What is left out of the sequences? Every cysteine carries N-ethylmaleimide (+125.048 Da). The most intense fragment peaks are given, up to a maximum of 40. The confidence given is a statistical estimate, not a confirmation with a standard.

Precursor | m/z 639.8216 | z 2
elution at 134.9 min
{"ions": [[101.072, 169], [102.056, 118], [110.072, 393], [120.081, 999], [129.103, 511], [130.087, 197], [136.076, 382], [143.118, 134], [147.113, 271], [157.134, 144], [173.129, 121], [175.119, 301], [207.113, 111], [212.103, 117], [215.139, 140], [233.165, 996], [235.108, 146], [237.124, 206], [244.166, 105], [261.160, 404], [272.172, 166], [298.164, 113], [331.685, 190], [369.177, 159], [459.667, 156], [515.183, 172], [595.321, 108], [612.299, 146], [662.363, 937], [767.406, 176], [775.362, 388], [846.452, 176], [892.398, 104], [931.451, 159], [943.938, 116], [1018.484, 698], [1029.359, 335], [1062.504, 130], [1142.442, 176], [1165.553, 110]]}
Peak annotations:
y1 +K 147.113
y6 612.299
y7 +Y 775.362
y9 +GV 931.451
y10 +S 1018.484
y11 +F 1165.553
b2 +LF 261.160
y1-H2O 129.103
y1-NH3 130.087
a2 233.165
internal FS-CO 207.113
internal FS 235.108
imm(F) 120.081
imm(Y) 136.076
Peptide matches:
1. LFSGVYSFSSGK	0.99
Molecular formula: C60H87N13O18
Calculated mass: 1277.6292 Da
Precursor mass error: -0.4 ppm
Backbone bonds with an ion: 6 of 11
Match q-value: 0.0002
Measured neutral mass: 1277.629 Da
Stretches of unproven order: G4-V5, S7-G11

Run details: Source organism: Drosophila melanogaster. Sample details: strain: S2R+; material: cells; genotype: control knockdown (lacZ dsRNA). Proteins were subjected to digestion with trypsin. Instrument: Q Exactive Plus, HCD.